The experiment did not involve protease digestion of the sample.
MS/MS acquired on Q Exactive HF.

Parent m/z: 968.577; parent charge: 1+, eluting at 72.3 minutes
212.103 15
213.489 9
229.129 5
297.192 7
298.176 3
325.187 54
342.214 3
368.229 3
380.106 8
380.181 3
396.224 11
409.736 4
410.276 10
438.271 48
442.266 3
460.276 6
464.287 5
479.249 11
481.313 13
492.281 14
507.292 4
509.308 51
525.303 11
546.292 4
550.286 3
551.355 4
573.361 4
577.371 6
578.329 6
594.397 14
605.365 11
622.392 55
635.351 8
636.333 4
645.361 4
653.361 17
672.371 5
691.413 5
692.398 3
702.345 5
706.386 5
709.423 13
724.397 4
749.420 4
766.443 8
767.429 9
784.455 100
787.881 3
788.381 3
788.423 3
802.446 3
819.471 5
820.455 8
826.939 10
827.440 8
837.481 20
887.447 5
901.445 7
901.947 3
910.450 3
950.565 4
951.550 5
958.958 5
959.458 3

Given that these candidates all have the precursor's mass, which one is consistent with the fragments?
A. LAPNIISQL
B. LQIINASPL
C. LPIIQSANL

Candidate A.

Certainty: very high, 99%
What each peak is: 460.276: y4 | 573.361: y5 +I | 784.455: y7 +PN | 396.224: b4 | 509.308: b5 +I | 622.392: b6 +I | 709.423: b7 +S | 837.481: b8 +Q | 442.266: y4-H2O | 766.443: y7-H2O | 767.429: y7-NH3 | 492.281: b5-NH3 | 605.365: b6-NH3 | 691.413: b7-H2O | 692.398: b7-NH3 | 819.471: b8-H2O | 820.455: b8-NH3 | 368.229: a4 | 481.313: a5 | 594.397: a6 | 950.565: p-H2O | 951.550: p-NH3 | 212.103: int(PN) | 325.187: int(PNI) | 438.271: int(PNII) | 525.303: int(PNIIS) | 653.361: int(PNIISQ)